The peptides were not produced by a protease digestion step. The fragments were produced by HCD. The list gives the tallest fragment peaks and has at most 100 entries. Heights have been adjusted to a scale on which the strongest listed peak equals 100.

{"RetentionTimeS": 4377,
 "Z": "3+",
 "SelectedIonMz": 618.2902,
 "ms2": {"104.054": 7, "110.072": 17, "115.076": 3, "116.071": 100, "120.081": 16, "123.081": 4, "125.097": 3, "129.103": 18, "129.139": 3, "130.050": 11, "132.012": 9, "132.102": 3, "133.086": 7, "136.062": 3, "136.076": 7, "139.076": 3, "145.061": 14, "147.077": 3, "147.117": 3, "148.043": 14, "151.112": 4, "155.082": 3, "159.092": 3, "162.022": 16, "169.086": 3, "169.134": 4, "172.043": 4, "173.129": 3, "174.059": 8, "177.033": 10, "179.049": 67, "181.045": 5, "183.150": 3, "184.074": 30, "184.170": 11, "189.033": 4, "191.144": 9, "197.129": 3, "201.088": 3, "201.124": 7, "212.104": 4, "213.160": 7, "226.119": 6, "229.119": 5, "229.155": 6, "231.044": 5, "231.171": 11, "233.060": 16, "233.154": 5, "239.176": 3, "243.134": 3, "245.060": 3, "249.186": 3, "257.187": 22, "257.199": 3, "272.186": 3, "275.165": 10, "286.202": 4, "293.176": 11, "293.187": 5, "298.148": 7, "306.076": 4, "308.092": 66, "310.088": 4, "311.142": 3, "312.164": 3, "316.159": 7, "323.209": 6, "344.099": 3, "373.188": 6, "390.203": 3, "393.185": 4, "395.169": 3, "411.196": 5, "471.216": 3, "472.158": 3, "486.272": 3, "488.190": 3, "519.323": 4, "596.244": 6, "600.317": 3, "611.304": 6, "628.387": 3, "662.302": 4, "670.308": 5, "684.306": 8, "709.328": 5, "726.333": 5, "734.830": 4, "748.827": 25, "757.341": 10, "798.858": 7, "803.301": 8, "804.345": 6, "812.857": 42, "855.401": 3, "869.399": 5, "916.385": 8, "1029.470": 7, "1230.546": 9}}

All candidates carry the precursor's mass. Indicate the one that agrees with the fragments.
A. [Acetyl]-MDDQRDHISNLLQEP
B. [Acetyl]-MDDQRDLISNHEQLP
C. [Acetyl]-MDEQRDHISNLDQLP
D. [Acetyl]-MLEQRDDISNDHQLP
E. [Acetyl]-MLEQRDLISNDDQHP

(B)

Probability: 99%
Marked peaks: 104.054 = M immonium; 110.072 = H immonium; 116.071 = y1; 174.059 = b1; 229.155 = y2; 312.164 = y5^2; 395.169 = int. HEQ; 684.306 = b11^2; 748.827 = b12^2; 803.301 = b6; 804.345 = b13-NH3^2; 812.857 = b13^2; 869.399 = b14^2; 916.385 = b7; 1029.470 = b8; 1230.546 = b10